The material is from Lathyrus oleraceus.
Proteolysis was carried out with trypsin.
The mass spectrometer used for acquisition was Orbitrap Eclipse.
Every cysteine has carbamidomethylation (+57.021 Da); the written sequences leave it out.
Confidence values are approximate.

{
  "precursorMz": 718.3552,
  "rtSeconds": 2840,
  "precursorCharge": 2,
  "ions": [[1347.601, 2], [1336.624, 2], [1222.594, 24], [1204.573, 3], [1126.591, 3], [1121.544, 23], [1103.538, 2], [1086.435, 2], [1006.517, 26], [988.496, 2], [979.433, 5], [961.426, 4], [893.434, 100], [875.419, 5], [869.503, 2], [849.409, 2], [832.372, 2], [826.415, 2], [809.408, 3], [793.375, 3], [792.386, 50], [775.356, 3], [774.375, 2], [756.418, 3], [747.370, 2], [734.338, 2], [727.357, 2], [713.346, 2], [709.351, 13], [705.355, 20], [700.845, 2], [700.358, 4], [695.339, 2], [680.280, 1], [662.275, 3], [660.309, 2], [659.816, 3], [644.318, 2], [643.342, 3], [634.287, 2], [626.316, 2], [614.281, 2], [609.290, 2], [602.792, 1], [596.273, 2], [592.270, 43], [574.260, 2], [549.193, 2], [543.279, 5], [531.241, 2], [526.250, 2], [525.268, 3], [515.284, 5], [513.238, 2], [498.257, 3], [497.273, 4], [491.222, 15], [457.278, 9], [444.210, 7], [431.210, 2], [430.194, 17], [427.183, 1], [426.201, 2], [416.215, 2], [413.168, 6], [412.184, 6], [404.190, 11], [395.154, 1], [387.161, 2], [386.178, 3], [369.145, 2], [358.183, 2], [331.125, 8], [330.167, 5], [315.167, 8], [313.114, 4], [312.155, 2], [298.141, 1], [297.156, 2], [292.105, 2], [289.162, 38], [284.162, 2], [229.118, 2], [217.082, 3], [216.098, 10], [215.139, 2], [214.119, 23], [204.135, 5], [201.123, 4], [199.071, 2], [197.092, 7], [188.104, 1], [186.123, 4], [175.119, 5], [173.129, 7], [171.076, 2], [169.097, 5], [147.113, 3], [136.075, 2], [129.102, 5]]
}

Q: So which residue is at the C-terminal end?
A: Arginine, written R.

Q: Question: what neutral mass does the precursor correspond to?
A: With 1.00728 as the proton mass, (m/z − 1.00728) × 2 = 1434.696 Da.

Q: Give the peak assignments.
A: 173.129 (internal SI-28) | 175.119 (y_1) | 186.123 (a_2) | 188.104 (internal NT-28) | 197.092 (b_2-17) | 199.071 (internal TD-18) | 201.123 (internal SI) | 214.119 (b_2) | 215.139 (internal IT) | 216.098 (internal NT) | 217.082 (internal TD) | 229.118 (internal DI) | 289.162 (y_3) | 297.156 (b_3-18) | 298.141 (b_3-17) | 312.155 (internal TDI-18) | 313.114 (internal NTD-18) | 315.167 (b_3) | 330.167 (internal TDI) | 331.125 (internal NTD) | 386.178 (y_4-18) | 387.161 (y_4-17) | 404.190 (y_4) | 412.184 (b_4-18) | 413.168 (b_4-17) | 430.194 (b_4) | 444.210 (internal NTDI) | 491.222 (y_5) | 515.284 (a_5) | 525.268 (b_5-18) | 526.250 (b_5-17) | 543.279 (b_5) | 574.260 (y_6-18) | 592.270 (y_6) | 602.792 (y_12-18(2+)) | 626.316 (b_6-18) | 659.816 (y_13-18(2+)) | 660.309 (y_13-17(2+)) | 705.355 (y_7) | 709.351 (precursor-18(2+)) | 713.346 (b_7-18) | 774.375 (y_8-18) | 775.356 (y_8-17) | 792.386 (y_8) | 875.419 (y_9-18) | 893.434 (y_9) | 1006.517 (y_10) | 1103.538 (y_11-18) | 1121.544 (y_11) | 1204.573 (b_12) | 1222.594 (y_12)

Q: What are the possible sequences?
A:
1. VNTDITSITSN[+0.9840]GGR	99%

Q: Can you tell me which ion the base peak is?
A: The peak at m/z 893.434 comes from y_9, that is, the last 9 residues (TSITSNGGR), charge 1+.

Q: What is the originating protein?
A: Ribulose bisphosphate carboxylase small subunit, chloroplastic 3 (RBCS.3A, P07689, Pisum sativum), residues 41 to 54 (shared; other genes: 4).

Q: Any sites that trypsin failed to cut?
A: Missed sites: 0.

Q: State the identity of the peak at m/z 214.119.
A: m/z 214.119 is labelled b_2, which refers to the first 2 residues (VN), charge 1+.